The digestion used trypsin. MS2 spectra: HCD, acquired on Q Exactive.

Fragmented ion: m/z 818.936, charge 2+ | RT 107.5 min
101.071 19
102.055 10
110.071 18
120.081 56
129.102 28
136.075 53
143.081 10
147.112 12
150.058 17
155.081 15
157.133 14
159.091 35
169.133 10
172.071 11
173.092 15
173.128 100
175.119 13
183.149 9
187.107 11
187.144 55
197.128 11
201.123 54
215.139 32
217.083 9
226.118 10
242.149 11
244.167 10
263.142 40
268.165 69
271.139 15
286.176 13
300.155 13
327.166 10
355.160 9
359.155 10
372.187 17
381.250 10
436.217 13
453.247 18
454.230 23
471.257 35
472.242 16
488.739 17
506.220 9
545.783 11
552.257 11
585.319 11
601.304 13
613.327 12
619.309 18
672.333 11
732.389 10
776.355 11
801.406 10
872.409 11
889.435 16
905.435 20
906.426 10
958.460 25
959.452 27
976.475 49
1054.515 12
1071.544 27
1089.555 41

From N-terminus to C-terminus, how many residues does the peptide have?
Peptide length = 16 residues.

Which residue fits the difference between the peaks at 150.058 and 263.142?
With a residue mass of 113.084, leucine or isoleucine (L/I) matches the gap of 113.084.

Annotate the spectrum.
mz,ion
150.058,y1
263.142,y2
201.123,b2
372.187,b4
471.257,b5
905.435,b9
976.475,b10
1089.555,b11
355.160,b4-NH3
453.247,b5-H2O
454.230,b5-NH3
672.333,b7-NH3
958.460,b10-H2O
959.452,b10-NH3
1071.544,b11-H2O
173.128,a2
155.081,int AT-H2O
172.071,int GN
173.092,int AT
187.144,int TI-CO
197.128,int TI-H2O
215.139,int TI
217.083,int TD
268.165,int LAT-H2O
271.139,int VGN
286.176,int LAT
300.155,int DAI
359.155,int ATDA
120.081,imm(F)

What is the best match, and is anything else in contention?
TVGNVFATDAILATIM, confident

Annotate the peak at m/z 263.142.
What appears at m/z 263.142 is y2, namely the last 2 residues (IM), charge 1+.

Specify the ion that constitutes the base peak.
m/z 173.128 is identified as a2, representing the first 2 residues (TV), charge 1+, minus CO.